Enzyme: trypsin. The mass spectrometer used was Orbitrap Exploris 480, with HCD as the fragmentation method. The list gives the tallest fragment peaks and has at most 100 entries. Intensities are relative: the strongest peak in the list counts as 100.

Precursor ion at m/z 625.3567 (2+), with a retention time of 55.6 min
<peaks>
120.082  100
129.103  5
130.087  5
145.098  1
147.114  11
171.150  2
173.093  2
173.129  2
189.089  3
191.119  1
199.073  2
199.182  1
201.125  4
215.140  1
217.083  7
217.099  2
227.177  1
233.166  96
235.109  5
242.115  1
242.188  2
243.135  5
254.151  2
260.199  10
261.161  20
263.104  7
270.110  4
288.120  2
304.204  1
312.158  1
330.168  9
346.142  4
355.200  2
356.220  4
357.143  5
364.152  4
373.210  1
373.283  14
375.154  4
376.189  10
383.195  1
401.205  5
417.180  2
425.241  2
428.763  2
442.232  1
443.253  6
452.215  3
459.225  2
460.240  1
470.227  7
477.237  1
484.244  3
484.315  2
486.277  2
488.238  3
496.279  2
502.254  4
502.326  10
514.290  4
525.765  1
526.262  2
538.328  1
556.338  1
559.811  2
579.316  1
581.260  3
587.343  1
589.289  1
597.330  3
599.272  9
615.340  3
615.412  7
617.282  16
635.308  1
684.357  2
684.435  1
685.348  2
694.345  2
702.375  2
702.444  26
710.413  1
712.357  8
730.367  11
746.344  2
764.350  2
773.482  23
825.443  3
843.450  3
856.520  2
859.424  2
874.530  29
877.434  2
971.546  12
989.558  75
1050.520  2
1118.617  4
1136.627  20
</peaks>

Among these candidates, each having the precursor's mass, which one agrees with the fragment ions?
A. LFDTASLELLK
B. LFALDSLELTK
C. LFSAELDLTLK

A = LFDTASLELLK. b and y ions matched: 15 for A, 4 for B and 6 for C.

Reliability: 0.99
Ion assignments: imm. F (120.082), y(1)-H2O (129.103), y(1)-NH3 (130.087), internal-TA-CO (145.098), y(1) (147.114), internal-TA (173.093), internal-SL-CO (173.129), internal-DT-CO (189.089), internal-DT-H2O (199.073), internal-LL-CO (199.182), internal-SL (201.125), internal-LE-CO (215.140), internal-DT (217.083), internal-LL (227.177), a(2) (233.166), internal-FD-CO (235.109), y(2)-H2O (242.188), internal-LE (243.135), y(2) (260.199), b(2) (261.161), internal-FD (263.104), internal-DTA-H2O (270.110), internal-DTA (288.120), internal-SLE-H2O (312.158), internal-SLE (330.168), internal-FDT-H2O (346.142), internal-LEL (356.220), internal-FDT (364.152), internal-TASL (373.210), y(3) (373.283), internal-DTAS (375.154), b(3) (376.189), internal-ASLE (401.205), y(8)-H2O(2+) (428.763), internal-SLEL (443.253), b(4)-H2O (459.225), b(4) (477.237), y(4)-H2O (484.315), y(9)-H2O(2+) (486.277), y(4) (502.326), y(10)-H2O(2+) (559.811), y(5) (615.412), b(6) (635.308), y(6)-H2O (684.435), y(6) (702.444), y(7) (773.482), y(8)-H2O (856.520), b(8)-H2O (859.424), y(8) (874.530), b(8) (877.434), y(9)-H2O (971.546), y(9) (989.558), y(10)-H2O (1118.617), y(10) (1136.627)